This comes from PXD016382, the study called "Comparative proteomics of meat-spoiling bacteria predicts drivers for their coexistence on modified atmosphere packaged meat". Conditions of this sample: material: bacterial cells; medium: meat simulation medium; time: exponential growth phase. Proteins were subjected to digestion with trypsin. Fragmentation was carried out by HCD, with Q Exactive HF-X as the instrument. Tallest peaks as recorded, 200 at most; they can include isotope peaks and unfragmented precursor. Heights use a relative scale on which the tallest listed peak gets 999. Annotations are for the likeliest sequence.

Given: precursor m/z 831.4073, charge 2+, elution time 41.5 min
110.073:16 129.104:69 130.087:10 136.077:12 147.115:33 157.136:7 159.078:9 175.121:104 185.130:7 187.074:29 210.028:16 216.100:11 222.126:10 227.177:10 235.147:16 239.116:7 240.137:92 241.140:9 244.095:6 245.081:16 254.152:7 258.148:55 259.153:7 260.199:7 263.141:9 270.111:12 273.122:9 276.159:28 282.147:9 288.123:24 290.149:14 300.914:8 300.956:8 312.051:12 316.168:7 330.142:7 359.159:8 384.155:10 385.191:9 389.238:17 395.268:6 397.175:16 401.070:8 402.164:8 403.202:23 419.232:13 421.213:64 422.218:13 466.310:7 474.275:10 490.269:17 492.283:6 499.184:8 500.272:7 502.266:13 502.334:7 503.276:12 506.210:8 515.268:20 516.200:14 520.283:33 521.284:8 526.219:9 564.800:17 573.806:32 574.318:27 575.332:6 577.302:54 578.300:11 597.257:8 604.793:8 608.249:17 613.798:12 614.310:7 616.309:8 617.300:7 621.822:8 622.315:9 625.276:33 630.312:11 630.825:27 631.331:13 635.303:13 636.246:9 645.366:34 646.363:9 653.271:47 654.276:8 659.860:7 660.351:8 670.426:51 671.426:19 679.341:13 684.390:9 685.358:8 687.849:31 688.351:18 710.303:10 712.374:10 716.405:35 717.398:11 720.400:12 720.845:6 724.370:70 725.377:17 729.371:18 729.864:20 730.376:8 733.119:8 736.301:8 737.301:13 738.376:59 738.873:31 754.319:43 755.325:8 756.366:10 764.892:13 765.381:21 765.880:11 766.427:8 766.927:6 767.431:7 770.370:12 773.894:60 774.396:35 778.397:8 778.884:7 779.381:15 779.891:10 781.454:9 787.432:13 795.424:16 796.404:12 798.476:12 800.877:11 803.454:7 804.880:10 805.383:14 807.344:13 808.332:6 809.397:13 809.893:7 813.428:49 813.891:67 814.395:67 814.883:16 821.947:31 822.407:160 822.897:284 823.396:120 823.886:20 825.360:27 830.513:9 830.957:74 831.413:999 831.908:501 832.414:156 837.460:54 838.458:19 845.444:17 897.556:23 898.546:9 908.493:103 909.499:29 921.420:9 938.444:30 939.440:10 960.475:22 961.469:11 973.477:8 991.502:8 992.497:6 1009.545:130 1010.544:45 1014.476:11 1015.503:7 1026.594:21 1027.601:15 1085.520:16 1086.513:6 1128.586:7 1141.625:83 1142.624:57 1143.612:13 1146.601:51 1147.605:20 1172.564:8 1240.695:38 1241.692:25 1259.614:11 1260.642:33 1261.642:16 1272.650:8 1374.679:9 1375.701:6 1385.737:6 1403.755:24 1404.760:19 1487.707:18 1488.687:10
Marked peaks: 110.073 = imm. H | 157.136 = internal-AL-CO | 159.078 = a2 | 175.121 = y1 | 185.130 = internal-AL | 187.074 = b2 | 216.100 = internal-TN | 239.116 = internal-HT | 270.111 = b3-H2O | 273.122 = y2-NH3 | 288.123 = b3 | 290.149 = y2 | 330.142 = internal-TNN | 384.155 = b4-H2O | 402.164 = b4 | 419.232 = y7 2+ | 490.269 = y4 | 499.184 = b5-NH3 | 564.800 = y10-H2O 2+ | 573.806 = y10 2+ | 577.302 = y5 | 578.300 = y5 M+1 | 621.822 = y11-H2O 2+ | 622.315 = y11-NH3 2+ | 625.276 = a6 | 630.825 = y11 2+ | 631.331 = y11 2+ M+1 | 636.246 = b6-NH3 | 653.271 = b6 | 654.276 = b6 M+1 | 679.341 = y12-NH3 2+ | 687.849 = y12 2+ | 688.351 = y12 2+ M+1 | 724.370 = y6 | 725.377 = y6 M+1 | 729.371 = y13-H2O 2+ | 729.864 = y13-NH3 2+ | 736.301 = b7-H2O | 737.301 = b7-NH3 | 738.376 = y13 2+ | 738.873 = y13 2+ M+1 | 754.319 = b7 | 755.325 = b7 M+1 | 764.892 = y14-H2O 2+ | 765.381 = y14-NH3 2+ | 765.880 = y14-NH3 2+ M+1 | 773.894 = y14 2+ | 774.396 = y14 2+ M+1 | 807.344 = b8-H2O | 808.332 = b8-NH3 | 822.407 = precursor-H2O 2+ | 822.897 = precursor-NH3 2+ | 823.396 = precursor-NH3 2+ M+1 | 825.360 = b8 | 831.413 = precursor 2+ | 831.908 = precursor 2+ M+1 | 832.414 = precursor 2+ M+2 | 837.460 = y7 | 838.458 = y7 M+1 | 908.493 = y8 | 909.499 = y8 M+1 | 921.420 = b9-NH3 | 938.444 = b9 | 939.440 = b9 M+1 | 1009.545 = y9 | 1010.544 = y9 M+1 | 1085.520 = b10 | 1128.586 = y10-H2O | 1146.601 = y10 | 1147.605 = y10 M+1 | 1260.642 = y11 | 1261.642 = y11 M+1 | 1374.679 = y12 | 1487.707 = b14
Peptide: DATNNHTALFSTVDR (confidence 99%)
Elemental formula: C69H108N22O26 | Calculated monoisotopic mass: 1660.7805 Da | Error: +11.7 ppm | Matched intensity: 65% | Bond coverage: 13 of 14 | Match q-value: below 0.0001